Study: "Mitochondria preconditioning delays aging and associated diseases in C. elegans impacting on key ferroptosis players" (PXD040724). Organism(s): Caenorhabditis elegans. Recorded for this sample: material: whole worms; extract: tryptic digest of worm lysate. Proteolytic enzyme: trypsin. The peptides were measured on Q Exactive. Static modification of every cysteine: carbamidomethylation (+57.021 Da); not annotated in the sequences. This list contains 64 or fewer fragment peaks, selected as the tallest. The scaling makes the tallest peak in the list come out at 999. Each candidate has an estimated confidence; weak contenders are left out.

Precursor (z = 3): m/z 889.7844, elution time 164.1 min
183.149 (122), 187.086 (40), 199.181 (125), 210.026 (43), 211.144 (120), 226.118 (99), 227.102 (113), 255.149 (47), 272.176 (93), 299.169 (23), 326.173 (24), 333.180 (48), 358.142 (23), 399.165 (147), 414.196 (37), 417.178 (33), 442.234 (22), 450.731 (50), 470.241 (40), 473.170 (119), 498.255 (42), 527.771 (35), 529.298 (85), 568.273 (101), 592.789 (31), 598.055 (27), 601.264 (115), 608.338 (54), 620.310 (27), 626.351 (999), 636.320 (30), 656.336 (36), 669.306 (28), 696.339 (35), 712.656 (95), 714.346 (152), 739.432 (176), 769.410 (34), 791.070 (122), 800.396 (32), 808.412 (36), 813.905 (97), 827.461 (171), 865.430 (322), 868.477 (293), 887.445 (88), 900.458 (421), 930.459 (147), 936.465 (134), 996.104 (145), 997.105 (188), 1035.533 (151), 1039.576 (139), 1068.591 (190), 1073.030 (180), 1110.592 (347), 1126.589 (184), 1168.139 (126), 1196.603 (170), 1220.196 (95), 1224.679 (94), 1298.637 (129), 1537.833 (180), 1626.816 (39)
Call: ETWPEMDKLPLMQSIELPPVGEK (90%)
Modified residues: none | Calculated mass: 2666.3336 Da | Bonds covered: 9 of 22 | Source protein: Protein kinase domain-containing protein (CELE_F52B5.2, Q20643) | Position in protein: 231-253 | Protein's organism: Caenorhabditis elegans | Stretches of unproven order: E1-W3, P4-L9, P10-Q13, S14-I15, P19-V20, E22-K23
Ion assignments: 333.180 -> y3 | 358.142 -> internal PEM | 399.165 -> b3-H2O | 417.178 -> b3 | 470.241 -> internal PLMQ | 473.170 -> internal PEMD | 529.298 -> y5 | 601.264 -> internal PEMDK | 608.338 -> y6-H2O | 626.351 -> y6 | 714.346 -> internal PEMDKL | 739.432 -> y7 | 769.410 -> y14^2 | 868.477 -> y8 | 1068.591 -> y10 | 1196.603 -> b21^2 | 1537.833 -> y14